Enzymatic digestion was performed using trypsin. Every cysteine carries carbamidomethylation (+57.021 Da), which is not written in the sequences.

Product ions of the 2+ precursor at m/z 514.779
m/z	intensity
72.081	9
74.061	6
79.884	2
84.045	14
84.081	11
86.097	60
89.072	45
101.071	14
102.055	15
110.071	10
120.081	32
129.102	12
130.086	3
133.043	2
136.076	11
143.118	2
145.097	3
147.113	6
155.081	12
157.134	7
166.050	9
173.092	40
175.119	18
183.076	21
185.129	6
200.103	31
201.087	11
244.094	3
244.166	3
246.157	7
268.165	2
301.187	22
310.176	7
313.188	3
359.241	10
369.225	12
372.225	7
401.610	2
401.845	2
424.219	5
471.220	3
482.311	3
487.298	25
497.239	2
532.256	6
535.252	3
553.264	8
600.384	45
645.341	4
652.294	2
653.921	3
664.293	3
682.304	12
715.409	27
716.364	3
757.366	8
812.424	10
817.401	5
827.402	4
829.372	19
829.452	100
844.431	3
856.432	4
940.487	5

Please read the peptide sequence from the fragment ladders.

Precursor m/z 514.779, charge 2+, neutral mass 1027.543 Da.

The y series is read from the C-terminus and starts from water plus a proton (19.018):
y1 175.119: +156.101 = R
y2 246.157: +71.038 = A
y3 359.241: +113.084 = L/I
y4 487.298: +128.057 = Q
y5 600.384: +113.086 = L/I
y6 715.409: +115.025 = D
y7 829.452: +114.043 = N
Mass difference, last y ion to MH+: 199.10 = possibly A + Q (order not shown)

Combined: (199.10 Da)NDLQLAR. These steps give only the mass of each gap. Mass does not tell L from I, so L stands for either.

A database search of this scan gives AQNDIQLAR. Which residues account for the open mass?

199.10 = AQ (calculated 199.096)
Total: 1027.541 Da calculated, 1027.543 Da from the precursor.

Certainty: secure
Peaks accounted for: y1+ = 175.119; y2+ = 246.157; y3+ = 359.241; y4+ = 487.298; y5+ = 600.384; y6+ = 715.409; y7+ = 829.452; b2+ = 200.103; y7-NH3+ = 812.424; y8-NH3+ = 940.487; b2-NH3+ = 183.076; int. QNDI = 471.220; immonium Q-NH3 = 84.045; immonium L/I = 86.097; immonium Q = 101.071
Probably co-isolated: IAQAICAPGK, charge 2, m/z 514.78; its peaks: y1+ = 147.113; b2+ = 185.129; y3+ = 301.187; b3+ = 313.188; y4+ = 372.225; y5+ = 532.256; y6+ = 645.341; y8+ = 844.431